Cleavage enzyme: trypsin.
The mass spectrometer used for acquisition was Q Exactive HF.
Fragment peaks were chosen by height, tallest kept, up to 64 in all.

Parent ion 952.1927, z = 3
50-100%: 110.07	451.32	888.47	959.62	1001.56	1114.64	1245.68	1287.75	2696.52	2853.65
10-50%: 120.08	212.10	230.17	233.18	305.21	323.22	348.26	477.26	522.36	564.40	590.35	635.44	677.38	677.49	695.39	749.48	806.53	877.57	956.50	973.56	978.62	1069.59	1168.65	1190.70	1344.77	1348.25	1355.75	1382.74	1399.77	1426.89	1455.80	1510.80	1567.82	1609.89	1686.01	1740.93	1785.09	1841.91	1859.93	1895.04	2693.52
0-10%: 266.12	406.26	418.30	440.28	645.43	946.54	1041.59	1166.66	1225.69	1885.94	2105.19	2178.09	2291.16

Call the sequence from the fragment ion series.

The precursor sits at m/z 952.1927 with charge 3+, so the neutral mass is 2853.556 Da.

y series, reading in from the C-terminus, initial value water plus a proton (19.018):
y1 451.32: +432.30 = K(+304.21)
y2 564.40: +113.08 = L/I
y3 677.49: +113.09 = L/I
y4 806.53: +129.04 = E
y5 877.57: +71.04 = A
y6 978.62: +101.05 = T
y8 1190.70: +212.08 = a gap that could be D + P
y9 1287.75: +97.05 = P
y10 1344.77: +57.02 = G
y12 1609.89: +265.12 = a gap that could be H + Q
y13 1740.93: +131.04 = M
The whole peptide (MH+) lies 1113.63 above the last y ion, matching residues not identified by this step

b ladder as read from the N-terminus, with a proton (1.007) as the base:
b2 477.26: +476.25 = a gap that could be D + G, after taking off the terminal +304.21
b3 590.35: +113.09 = L/I
b4 677.38: +87.03 = S
b6 888.47: +211.09 = a gap that could be N + P
b7 1001.56: +113.09 = L/I
b8 1114.64: +113.08 = L/I
b9 1245.68: +131.04 = M
b10 1382.74: +137.06 = H
b11 1510.80: +128.06 = Q
b12 1567.82: +57.02 = G
b? 2178.09: +610.27 = residues not identified by this step
b? 2291.16: +113.07 = L/I
Between the last b ion and the whole peptide (MH+ - H2O): 545.39 = a gap that could be K(+304.21) + L/I

What the steps support is <gap 476.25>LS<gap 211.09>LLMHQGP<gap 212.08>TAELLK(tmtpro); they leave the rest open. L = Leu or Ile.

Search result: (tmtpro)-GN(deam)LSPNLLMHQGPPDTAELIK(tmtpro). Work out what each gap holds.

The gap of 476.25 is (tmtpro)-GN(deam), calculated 476.256.
The gap of 211.09 is PN, calculated 211.096.
The gap of 212.08 is PD, calculated 212.080.
Whole peptide: calculated 2853.556 Da, measured 2853.556.

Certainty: very strong
Matched peaks:
451.32  y1
1287.75  y9
1001.56  b7
1114.64  b8
1245.68  b9
888.47  b6
110.07  imm(H)
1344.77  y10
677.38  b4
1510.80  b11
1567.82  b12
1382.74  b10
1609.89  y12
564.40  y2
1859.93  b15-NH3
677.49  y3
305.21  cleaved tag
477.26  b2
978.62  y6
1190.70  y8
590.35  b3
806.53  y4
973.56  a7
877.57  y5
1455.80  y11-NH3
212.10  internal PN
1740.93  y13
2178.09  b18
2291.16  b19
266.12  internal HQ